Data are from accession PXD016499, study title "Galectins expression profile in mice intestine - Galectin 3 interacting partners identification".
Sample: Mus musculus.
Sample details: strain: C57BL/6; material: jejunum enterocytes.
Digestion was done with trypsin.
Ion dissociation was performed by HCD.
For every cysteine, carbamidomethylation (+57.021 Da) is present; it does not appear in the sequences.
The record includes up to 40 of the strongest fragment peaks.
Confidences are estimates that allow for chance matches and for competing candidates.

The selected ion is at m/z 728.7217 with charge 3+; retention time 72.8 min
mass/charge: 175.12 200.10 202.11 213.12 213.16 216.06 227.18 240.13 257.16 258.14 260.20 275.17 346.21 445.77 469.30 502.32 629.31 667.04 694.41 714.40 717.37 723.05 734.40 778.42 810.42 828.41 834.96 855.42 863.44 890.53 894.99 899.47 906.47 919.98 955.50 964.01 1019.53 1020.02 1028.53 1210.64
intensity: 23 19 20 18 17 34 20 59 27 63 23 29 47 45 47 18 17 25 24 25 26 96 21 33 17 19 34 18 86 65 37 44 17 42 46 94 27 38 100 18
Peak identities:
275.17 → y2 +QK
346.21 → y3 +A
717.37 → y6 +EEI
714.40 → y13^2
778.42 → y14^2 +Q
834.96 → y15^2 +L
899.47 → y16^2 +E
964.01 → y17^2 +E
1028.53 → y18^2 +E
258.14 → b2 +KE
629.31 → b5 +EEL
828.41 → b7 +QA
734.40 → b13^2
863.44 → b15^2 +EE
919.98 → b16^2 +I
955.50 → b17^2 +A
1019.53 → b18^2 +Q
257.16 → y2-H2O
1020.02 → y18-NH3^2
240.13 → b2-H2O
723.05 → prec-NH3^3
200.10 → QA internal
Suggested sequence: KEEELQAALARLDEEIAQK, almost certain
Molecular formula: C93H158N26O34; Error: -0.0 ppm; Matched intensity: 67%; Bonds covered: 12 of 18; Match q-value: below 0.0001; Organism: Mus musculus; Observed mass: 2183.143 Da; Order taken from the database: A8-D13